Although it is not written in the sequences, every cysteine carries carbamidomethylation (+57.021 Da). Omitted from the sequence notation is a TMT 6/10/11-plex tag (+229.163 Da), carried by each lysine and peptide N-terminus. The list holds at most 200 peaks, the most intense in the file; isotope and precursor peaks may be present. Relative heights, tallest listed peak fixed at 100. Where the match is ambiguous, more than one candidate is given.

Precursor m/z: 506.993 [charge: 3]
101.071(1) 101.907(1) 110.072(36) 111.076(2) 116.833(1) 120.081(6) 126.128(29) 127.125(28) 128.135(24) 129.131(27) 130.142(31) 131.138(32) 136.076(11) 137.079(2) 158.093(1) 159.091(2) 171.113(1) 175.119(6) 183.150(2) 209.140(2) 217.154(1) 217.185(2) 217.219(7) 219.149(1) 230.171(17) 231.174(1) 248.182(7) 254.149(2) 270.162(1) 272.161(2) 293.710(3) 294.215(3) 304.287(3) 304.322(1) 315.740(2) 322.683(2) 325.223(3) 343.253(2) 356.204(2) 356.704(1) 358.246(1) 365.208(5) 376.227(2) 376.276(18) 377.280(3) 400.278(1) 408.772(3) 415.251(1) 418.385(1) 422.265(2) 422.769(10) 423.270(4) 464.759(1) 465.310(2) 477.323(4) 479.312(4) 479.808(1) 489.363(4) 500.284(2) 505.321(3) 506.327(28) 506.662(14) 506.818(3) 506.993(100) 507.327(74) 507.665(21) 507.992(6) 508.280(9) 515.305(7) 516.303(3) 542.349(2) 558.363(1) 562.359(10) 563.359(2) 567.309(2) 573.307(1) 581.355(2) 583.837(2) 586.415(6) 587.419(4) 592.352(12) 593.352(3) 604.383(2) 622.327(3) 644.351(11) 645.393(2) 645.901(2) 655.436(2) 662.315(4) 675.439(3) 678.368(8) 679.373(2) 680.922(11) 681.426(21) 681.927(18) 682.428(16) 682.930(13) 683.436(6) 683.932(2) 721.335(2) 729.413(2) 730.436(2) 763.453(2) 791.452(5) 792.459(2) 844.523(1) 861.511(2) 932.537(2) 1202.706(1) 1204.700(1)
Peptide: KAGEIWK (high, 99%)
Elemental formula: C63[13C]12H122N13[15N]3O16 | Calculated monoisotopic mass: 1517.9538 Da | Share of listed intensity explained: 53% | Backbone bonds with an ion: 6 of 6 | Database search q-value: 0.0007 | Source protein: FACT complex subunit SSRP1 (Ssrp1, Q04931) | Order not fixed by the main ion series: none
Fragment annotation: 376.28 y(1), 562.36 y(2), 675.44 y(3), 861.51 y(5), 932.54 y(6), 294.22 b(1)++, 358.25 b(3)++, 844.52 b(4), 422.77 b(4)++, 479.31 b(5)++, 506.99 parent+++, 159.09 imm(W), 230.17 intact tag, 126.13 reporter ion, 127.13 reporter ion, 128.14 reporter ion, 129.13 reporter ion, 130.14 reporter ion, 131.14 reporter ion, 231.17 intact tag iso1, 377.28 y(1) iso1, 423.27 b(4)++ iso1, 507.33 parent+++ iso1, 507.67 parent+++ iso2, 563.36 y(2) iso1

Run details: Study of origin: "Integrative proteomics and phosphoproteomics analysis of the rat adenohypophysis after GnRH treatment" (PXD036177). The sample was obtained from Rattus norvegicus. Conditions of this sample: material: adenohypophysis; multiplexed conditions: negative control and GnRH (gonadorelin) treated. Proteins were digested with trypsin. Precursors were fragmented using HCD; instrument: Q Exactive HF.